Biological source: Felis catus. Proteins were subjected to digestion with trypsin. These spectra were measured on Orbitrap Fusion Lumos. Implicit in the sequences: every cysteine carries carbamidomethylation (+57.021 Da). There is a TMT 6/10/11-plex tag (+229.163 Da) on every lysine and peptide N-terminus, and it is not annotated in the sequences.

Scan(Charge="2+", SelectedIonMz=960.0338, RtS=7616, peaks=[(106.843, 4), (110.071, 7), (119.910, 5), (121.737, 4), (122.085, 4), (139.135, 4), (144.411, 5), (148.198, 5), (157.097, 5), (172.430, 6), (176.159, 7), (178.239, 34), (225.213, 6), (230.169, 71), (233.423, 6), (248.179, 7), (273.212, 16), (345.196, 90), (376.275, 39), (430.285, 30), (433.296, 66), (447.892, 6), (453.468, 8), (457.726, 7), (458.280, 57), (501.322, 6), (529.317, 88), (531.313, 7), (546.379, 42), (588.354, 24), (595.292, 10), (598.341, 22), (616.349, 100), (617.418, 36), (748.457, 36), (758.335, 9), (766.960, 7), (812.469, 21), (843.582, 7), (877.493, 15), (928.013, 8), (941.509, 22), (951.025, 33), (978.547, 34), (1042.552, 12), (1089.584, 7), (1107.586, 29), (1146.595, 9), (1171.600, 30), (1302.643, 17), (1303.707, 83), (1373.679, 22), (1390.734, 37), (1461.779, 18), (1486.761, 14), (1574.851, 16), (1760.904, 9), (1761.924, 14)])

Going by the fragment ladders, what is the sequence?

Precursor m/z 960.0338, charge 2+, neutral mass 1918.053 Da.

y series | from C-terminus | start H2O + H+ (19.018):
y1 376.275: +357.257 = K(+229.16)
y2 433.296: +57.021 = G
y3 546.379: +113.083 = L/I
y4 617.418: +71.039 = A
y5 748.457: +131.039 = M
y6 877.493: +129.036 = E
y7 978.547: +101.054 = T
y8 1107.586: +129.039 = E
y10 1303.707: +196.121 = a gap consistent with P + V
y11 1390.734: +87.027 = S
y12 1461.779: +71.045 = A
y13 1574.851: +113.072 = L/I
MH+ exceeds the last y ion by 344.21, corresponding to D with the terminal +229.16

Beginning at a proton (1.007), read the b ions from the N-terminus:
b1 345.196: +344.189 = D with the terminal +229.16
b2 458.280: +113.084 = L/I
b3 529.317: +71.037 = A
b4 616.349: +87.032 = S
b6 812.469: +196.120 = a gap consistent with P + V
b7 941.509: +129.040 = E
b8 1042.552: +101.043 = T
b9 1171.600: +129.048 = E
b10 1302.643: +131.043 = M
b11 1373.679: +71.036 = A
b12 1486.761: +113.082 = L/I
Last b ion to MH+ minus water: 414.29 = a gap consistent with G + K(+229.16)

Result: DLAS{196.120}ETEMALGK, incomplete where a mass is shown. Leu and Ile weigh the same, so both are written L.

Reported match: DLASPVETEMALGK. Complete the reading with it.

PV accounts for the 196.120 gap (calc. 196.121).
The whole peptide comes to 1918.049 Da, against 1918.053 measured.

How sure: 99%
Labelled peaks:
- whole tag, 230.169
- b1, 345.196
- y1, 376.275
- a2, 430.285
- y2, 433.296
- b2, 458.280
- a3, 501.322
- b3, 529.317
- y3, 546.379
- a4, 588.354
- b4-H2O, 598.341
- b4, 616.349
- y4, 617.418
- y5, 748.457
- b6, 812.469
- y6, 877.493
- b7, 941.509
- precursor-H2O++, 951.025
- y7, 978.547
- b8, 1042.552
- y8-H2O, 1089.584
- y8, 1107.586
- b9, 1171.600
- b10, 1302.643
- y10, 1303.707
- b11, 1373.679
- y11, 1390.734
- y12, 1461.779
- b12, 1486.761
- y13, 1574.851